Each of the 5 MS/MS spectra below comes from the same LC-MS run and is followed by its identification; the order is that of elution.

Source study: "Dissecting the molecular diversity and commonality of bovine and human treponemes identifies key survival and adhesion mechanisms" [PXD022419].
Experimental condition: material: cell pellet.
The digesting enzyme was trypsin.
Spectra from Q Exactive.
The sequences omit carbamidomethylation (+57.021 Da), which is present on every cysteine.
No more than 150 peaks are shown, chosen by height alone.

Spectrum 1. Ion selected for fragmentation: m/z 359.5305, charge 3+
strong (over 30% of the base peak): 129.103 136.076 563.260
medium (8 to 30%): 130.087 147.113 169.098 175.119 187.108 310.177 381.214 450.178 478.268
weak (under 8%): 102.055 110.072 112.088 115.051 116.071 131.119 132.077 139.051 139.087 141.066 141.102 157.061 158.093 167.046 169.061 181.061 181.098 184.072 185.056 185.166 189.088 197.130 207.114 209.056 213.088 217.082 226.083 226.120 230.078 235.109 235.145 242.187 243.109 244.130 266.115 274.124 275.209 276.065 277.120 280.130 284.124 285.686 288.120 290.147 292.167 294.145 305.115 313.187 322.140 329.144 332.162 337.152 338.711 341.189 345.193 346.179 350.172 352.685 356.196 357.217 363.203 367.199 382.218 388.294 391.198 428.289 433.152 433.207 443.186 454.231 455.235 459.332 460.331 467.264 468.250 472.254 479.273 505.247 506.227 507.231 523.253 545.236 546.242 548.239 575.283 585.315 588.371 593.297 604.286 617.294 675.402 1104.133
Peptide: NQLKDPAYK
How sure: almost certain
Error: +3.2 ppm
Explained intensity: 48%
Measured neutral mass: 1075.570 Da
Stretches of unproven order: N1-Q2
Ions assigned: 129.103 y1-H2O, 130.087 y1-NH3, 136.076 imm(Y), 147.113 y1, 226.083 b2-NH3, 243.109 b2, 284.124 DPA internal, 292.167 y2-H2O, 310.177 y2, 332.162 PAY internal, 352.685 y6-NH3 2+, 356.196 b3, 357.217 LKD internal, 363.203 y3-H2O, 381.214 y3, 382.218 y3 isotope, 467.264 b4-NH3, 478.268 y4, 479.273 y4 isotope, 575.283 y5-H2O, 593.297 y5

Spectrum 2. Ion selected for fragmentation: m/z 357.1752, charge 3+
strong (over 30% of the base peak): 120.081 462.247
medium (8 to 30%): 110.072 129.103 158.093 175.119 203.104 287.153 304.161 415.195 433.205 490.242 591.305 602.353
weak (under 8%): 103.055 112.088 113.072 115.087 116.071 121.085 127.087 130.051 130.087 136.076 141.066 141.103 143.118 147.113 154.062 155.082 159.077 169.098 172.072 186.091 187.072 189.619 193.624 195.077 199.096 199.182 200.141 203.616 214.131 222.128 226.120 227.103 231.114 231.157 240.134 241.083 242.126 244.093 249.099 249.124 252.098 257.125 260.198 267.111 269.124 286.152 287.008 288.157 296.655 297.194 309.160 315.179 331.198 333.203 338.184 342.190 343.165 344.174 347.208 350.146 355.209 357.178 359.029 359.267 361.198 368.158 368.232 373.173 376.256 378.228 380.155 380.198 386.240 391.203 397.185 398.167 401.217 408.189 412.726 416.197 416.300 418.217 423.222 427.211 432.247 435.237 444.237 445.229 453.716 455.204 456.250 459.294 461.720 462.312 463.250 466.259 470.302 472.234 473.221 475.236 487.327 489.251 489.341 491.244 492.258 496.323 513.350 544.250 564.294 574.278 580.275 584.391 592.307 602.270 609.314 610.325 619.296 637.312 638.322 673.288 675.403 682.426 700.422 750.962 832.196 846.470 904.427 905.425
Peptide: FRGEFEER
How sure: almost certain
Error: +4.6 ppm
Explained intensity: 54%
Measured neutral mass: 1068.504 Da
Stretches of unproven order: R2-G3
Ions assigned: 112.088 imm(R-NH3), 120.081 imm(F), 121.085 imm(F) isotope, 158.093 y1-NH3, 159.077 GE-CO internal, 175.119 y1, 187.072 GE internal, 214.131 RG internal, 286.152 y2-H2O, 287.153 b2-NH3, 288.157 b2-NH3 isotope, 304.161 y2, 333.203 a3, 344.174 b3-NH3, 361.198 b3, 415.195 y3-H2O, 416.197 y3-H2O isotope, 433.205 y3, 461.720 y7 2+, 462.247 a4, 463.250 a4 isotope, 472.234 b4-H2O, 490.242 b4, 491.244 b4 isotope, 580.275 y4, 609.314 a5, 619.296 b5-H2O, 637.312 b5, 904.427 y7-H2O, 905.425 y7-H2O isotope

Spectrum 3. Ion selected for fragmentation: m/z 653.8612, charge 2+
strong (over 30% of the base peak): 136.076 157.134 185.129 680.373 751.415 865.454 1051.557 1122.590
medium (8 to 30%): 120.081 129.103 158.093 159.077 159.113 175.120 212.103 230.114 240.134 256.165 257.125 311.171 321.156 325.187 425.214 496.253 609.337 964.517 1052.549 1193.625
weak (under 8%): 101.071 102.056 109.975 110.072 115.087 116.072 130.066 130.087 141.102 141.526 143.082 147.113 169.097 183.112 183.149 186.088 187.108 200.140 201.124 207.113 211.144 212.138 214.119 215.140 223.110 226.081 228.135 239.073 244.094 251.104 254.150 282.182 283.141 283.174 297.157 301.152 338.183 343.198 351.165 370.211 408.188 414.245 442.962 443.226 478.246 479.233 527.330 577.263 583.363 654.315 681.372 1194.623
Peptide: IAASVNAAIASYR
How sure: almost certain
Error: +2.9 ppm
Explained intensity: 78%
Measured neutral mass: 1305.708 Da
Stretches of unproven order: none
Ions assigned: 115.087 AA-CO internal, 136.076 imm(Y), 143.082 AA internal, 157.134 a2, 158.093 y1-NH3, 159.077 AS internal, 159.113 SV-CO internal, 169.097 SV-H2O internal, 175.120 y1, 185.129 b2, 186.088 NA internal, 187.108 SV internal, 212.103 AAS-H2O internal, 214.119 VN internal, 223.110 SY-CO internal, 230.114 AAS internal, 251.104 SY internal, 256.165 b3, 257.125 NAA internal, 283.141 SVN-H2O internal, 301.152 SVN internal, 321.156 y2-NH3, 325.187 b4-H2O, 338.183 y2, 343.198 b4, 370.211 NAAI internal, 408.188 y3-NH3, 425.214 y3, 478.246 y4-H2O, 496.253 y4, 609.337 y5, 680.373 y6, 681.372 y6 isotope, 751.415 y7, 865.454 y8, 964.517 y9, 1051.557 y10, 1122.590 y11, 1193.625 y12, 1194.623 y12 isotope

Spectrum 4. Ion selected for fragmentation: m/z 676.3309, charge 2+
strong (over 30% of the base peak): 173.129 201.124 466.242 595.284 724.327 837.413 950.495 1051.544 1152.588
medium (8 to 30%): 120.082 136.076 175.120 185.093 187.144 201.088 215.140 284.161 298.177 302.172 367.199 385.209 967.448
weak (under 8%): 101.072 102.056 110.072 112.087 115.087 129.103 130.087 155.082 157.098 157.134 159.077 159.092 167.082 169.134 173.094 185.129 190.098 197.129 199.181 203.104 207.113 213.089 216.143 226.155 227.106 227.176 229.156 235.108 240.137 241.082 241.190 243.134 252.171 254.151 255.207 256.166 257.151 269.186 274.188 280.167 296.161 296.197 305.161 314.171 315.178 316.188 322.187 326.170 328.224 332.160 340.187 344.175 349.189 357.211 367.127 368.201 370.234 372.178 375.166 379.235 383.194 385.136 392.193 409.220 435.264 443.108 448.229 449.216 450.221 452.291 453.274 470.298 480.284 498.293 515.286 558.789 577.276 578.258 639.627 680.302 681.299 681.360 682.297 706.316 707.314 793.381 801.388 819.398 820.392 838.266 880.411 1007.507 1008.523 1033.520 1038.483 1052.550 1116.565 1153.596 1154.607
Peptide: AELASSLGMMWR
How sure: highly likely
Error: +3.6 ppm
Explained intensity: 13%
Measured neutral mass: 1350.647 Da
Stretches of unproven order: A1-E2, G8-W11
Ions assigned: 102.056 imm(E), 112.087 imm(R-NH3), 159.092 imm(W), 173.094 a2, 175.120 y1, 201.088 b2, 296.161 b3-H2O, 314.171 b3, 344.175 y2-NH3, 357.211 a4, 367.199 b4-H2O, 368.201 b4-H2O isotope, 385.209 b4, 680.302 y5, 681.299 y5 isotope, 793.381 y6, 880.411 y7, 967.448 y8, 1038.483 y9
Probable co-eluting peptide: SLTTLLEEGSFR, charge 2, m/z 676.86; its peaks: 201.124 b2, 302.172 b3, 322.187 y2, 409.220 y3, 466.242 y4, 595.284 y5, 724.327 y6, 837.413 y7, 950.495 y8, 1051.544 y9, 1152.588 y10

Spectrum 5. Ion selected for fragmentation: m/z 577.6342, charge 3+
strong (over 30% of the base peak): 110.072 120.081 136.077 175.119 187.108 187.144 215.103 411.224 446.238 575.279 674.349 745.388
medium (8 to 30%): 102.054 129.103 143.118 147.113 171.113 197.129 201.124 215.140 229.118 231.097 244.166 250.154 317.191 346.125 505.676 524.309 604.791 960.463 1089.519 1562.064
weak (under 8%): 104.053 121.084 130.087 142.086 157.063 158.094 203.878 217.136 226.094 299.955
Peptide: DVITITEDVAVEEAAR
How sure: highly likely
Error: +4.2 ppm
Explained intensity: 69%
Measured neutral mass: 1729.881 Da
Stretches of unproven order: D1-V2, I3-V9
Ions assigned: 102.054 imm(E), 143.118 VA-CO internal, 158.094 y1-NH3, 171.113 VA internal, 175.119 y1, 187.108 a2, 187.144 IT-CO internal, 197.129 IT-H2O internal, 201.124 VE-CO internal, 215.103 b2, 215.140 IT internal, 229.118 VE internal, 231.097 TE internal, 317.191 y3, 346.125 TED internal, 411.224 b4-H2O, 446.238 y4, 524.309 b5-H2O, 575.279 y5, 674.349 y6, 745.388 y7